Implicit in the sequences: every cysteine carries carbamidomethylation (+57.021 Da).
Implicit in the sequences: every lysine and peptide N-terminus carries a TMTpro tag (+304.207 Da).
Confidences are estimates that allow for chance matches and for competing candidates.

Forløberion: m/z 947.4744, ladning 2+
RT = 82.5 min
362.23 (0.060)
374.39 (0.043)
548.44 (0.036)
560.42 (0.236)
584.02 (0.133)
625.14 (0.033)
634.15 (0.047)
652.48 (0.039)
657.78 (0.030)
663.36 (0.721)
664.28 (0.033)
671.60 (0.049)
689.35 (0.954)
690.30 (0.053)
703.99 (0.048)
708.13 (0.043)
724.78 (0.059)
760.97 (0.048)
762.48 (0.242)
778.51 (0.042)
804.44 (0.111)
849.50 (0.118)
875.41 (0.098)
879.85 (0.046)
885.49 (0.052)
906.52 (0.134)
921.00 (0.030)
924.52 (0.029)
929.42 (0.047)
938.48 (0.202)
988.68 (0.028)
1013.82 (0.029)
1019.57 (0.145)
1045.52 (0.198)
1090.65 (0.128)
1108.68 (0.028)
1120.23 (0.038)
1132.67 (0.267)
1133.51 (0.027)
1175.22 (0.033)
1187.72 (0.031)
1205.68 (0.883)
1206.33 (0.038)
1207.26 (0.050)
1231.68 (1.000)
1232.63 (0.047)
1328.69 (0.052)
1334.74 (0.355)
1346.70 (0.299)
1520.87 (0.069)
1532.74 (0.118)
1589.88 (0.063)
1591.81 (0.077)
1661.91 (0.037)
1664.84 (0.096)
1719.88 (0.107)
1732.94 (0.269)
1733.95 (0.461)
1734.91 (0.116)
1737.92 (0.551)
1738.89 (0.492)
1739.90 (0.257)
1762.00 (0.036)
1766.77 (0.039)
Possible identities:
#1 GWDVSGLADEWAQR 99%
Share of listed intensity explained: 67% | Backbone bonds with an ion: 13 of 13 | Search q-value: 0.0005 | Precursor neutral mass: 1892.934 Da | Stretches of unproven order: none
Explained peaks: 362.23 -> b_1 | 374.39 -> y_3 | 548.44 -> b_2 | 560.42 -> y_4 | 663.36 -> b_3 | 664.28 -> b_3 M+1 | 689.35 -> y_5 | 690.30 -> y_5 M+1 | 762.48 -> b_4 | 804.44 -> y_6 | 849.50 -> b_5 | 875.41 -> y_7 | 906.52 -> b_6 | 938.48 -> parent-H2O++ | 988.68 -> y_8 | 1019.57 -> b_7 | 1045.52 -> y_9 | 1090.65 -> b_8 | 1132.67 -> y_10 | 1133.51 -> y_10 M+1 | 1187.72 -> b_9-H2O | 1205.68 -> b_9 | 1231.68 -> y_11 | 1232.63 -> y_11 M+1 | 1328.69 -> y_12-H2O | 1334.74 -> b_10 | 1346.70 -> y_12 | 1520.87 -> b_11 | 1532.74 -> y_13 | 1591.81 -> b_12 | 1719.88 -> b_13

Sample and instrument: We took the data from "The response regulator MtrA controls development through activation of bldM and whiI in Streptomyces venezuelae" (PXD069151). The specimen is from Streptomyces venezuelae. The sample: strain: NRRL B-65442; material: mycelium from agar colonies; time: 5 days; mixed channels: wild type and mtrA deletion, each on MYM agar and R2YE agar; genome: NZ_CP018074.1. For digestion, trypsin was used. MS2 spectra: CID, acquired on Orbitrap Eclipse. Fragment masses are of low resolution, good to about 0.5 m/z.